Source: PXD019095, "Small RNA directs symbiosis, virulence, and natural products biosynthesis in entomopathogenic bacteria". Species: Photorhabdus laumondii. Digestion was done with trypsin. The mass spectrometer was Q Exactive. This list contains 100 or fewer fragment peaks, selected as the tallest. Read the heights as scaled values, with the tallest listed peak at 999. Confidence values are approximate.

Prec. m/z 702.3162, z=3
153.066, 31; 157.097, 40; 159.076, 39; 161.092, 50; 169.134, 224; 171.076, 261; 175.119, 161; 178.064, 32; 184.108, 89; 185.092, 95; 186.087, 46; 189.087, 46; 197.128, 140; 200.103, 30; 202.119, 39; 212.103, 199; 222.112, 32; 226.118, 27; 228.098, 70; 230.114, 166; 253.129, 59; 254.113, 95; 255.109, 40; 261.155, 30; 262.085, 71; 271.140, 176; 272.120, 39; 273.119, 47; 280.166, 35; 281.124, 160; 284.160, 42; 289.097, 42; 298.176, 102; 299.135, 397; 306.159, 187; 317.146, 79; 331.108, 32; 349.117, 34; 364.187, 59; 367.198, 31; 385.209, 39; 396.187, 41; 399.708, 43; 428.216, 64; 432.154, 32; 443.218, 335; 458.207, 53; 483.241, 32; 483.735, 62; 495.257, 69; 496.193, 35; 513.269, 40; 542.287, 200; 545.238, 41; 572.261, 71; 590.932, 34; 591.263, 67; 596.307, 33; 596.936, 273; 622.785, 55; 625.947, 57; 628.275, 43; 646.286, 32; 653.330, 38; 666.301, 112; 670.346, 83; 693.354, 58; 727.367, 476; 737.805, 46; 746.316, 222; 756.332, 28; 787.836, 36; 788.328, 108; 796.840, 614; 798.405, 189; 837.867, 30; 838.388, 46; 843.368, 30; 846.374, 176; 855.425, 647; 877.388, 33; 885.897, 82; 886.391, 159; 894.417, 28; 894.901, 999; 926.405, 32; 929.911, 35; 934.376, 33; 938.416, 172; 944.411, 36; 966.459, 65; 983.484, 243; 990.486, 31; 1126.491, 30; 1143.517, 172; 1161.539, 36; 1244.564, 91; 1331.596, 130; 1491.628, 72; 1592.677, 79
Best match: AGTSPVTC[Carbamidomethyl]STC[Carbamidomethyl]QGAGQVHMR (prob. 99%)
Mods: carbamidomethylation on C8 and carbamidomethylation on C11
Precursor error: +0.9 ppm
Matched intensity: 83%
Source protein: Chaperone protein DnaJ (dnaJ, Q7N8Y3)
Neutral mass: 2103.927 Da
Stretches of unproven order: A1-T3
Peak labels: 175.119 y1, 306.159 y2, 443.218 y3, 222.112 y3²⁺, 542.287 y4, 670.346 y5, 727.367 y6, 364.187 y6²⁺, 798.405 y7, 399.708 y7²⁺, 855.425 y8, 428.216 y8²⁺, 983.484 y9, 1143.517 y10, 572.261 y10²⁺, 1244.564 y11, 622.785 y11²⁺, 1331.596 y12, 666.301 y12²⁺, 1491.628 y13, 746.316 y13²⁺, 1592.677 y14, 796.840 y14²⁺, 846.374 y15²⁺, 894.901 y16²⁺, 938.416 y17²⁺, 625.947 y17³⁺, 230.114 b3, 317.146 b4, 513.269 b6, 966.459 y9-NH3, 483.735 y9-NH3²⁺, 1126.491 y10-NH3, 737.805 y13-NH3²⁺, 787.836 y14-H2O²⁺, 788.328 y14-NH3²⁺, 837.867 y15-NH3²⁺, 885.897 y16-H2O²⁺, 886.391 y16-NH3²⁺, 929.911 y17-NH3²⁺, 212.103 b3-H2O, 299.135 b4-H2O, 396.187 b5-H2O, 495.257 b6-H2O, 596.307 b7-H2O, 756.332 b8-H2O, 843.368 b9-H2O, 944.411 b10-H2O, 202.119 a3, 157.097 internal SP-CO, 159.076 internal GT, 161.092 internal TS-CO, 169.134 internal PV-CO, 171.076 internal TS-H2O, 185.092 internal SP, 186.087 internal QG, 189.087 internal TS, 197.128 internal PV, 262.085 internal TC[Carbamidomethyl], 280.166 internal PVT-H2O, 284.160 internal SPV, 289.097 internal C[Carbamidomethyl]Q, 298.176 internal PVT, 331.108 internal TC[Carbamidomethyl]S-H2O, 349.117 internal TC[Carbamidomethyl]S, 385.209 internal TSPV, 458.207 internal PVTC[Carbamidomethyl], 545.238 internal PVTC[Carbamidomethyl]S, 646.286 internal PVTC[Carbamidomethyl]ST